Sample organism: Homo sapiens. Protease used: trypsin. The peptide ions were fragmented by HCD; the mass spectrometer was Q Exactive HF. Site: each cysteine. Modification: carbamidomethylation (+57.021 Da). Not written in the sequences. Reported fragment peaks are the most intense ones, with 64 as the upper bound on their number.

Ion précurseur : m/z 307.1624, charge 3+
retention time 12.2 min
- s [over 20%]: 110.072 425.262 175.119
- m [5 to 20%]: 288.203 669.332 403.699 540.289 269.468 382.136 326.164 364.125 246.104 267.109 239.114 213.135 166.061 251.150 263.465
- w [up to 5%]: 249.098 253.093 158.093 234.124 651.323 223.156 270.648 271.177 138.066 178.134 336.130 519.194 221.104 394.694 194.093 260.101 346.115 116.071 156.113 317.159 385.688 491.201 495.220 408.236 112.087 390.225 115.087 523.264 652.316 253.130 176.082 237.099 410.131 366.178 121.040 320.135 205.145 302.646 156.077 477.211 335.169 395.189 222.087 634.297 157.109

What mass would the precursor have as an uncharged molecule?
M = (m/z − 1.00728) × 3 = 918.465 Da.

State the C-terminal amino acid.
Arginine (R).

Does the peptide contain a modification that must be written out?
No, nothing to report.

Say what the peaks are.
110.07,immonium H
112.09,immonium R-NH3
157.11,y(1)-H2O
158.09,y(1)-NH3
175.12,y(1)
213.14,y(3)++
223.16,a(2)
239.11,int HE-CO
249.10,int HE-H2O
251.15,b(2)
253.09,int DH
267.11,int HE
269.47,y(6)+++
270.65,y(4)++
271.18,y(2)-NH3
288.20,y(2)
326.16,y(5)-H2O++
335.17,y(5)++
364.13,int HED-H2O
366.18,int DHL
382.14,int HED
394.69,y(6)-H2O++
395.19,y(6)-NH3++
403.70,y(6)++
408.24,y(3)-NH3
425.26,y(3)
477.21,b(4)-H2O
495.22,b(4)
519.19,int HEDH
523.26,y(4)-NH3
540.29,y(4)
651.32,y(5)-H2O
669.33,y(5)

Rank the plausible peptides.
1) IHEDHLR: confident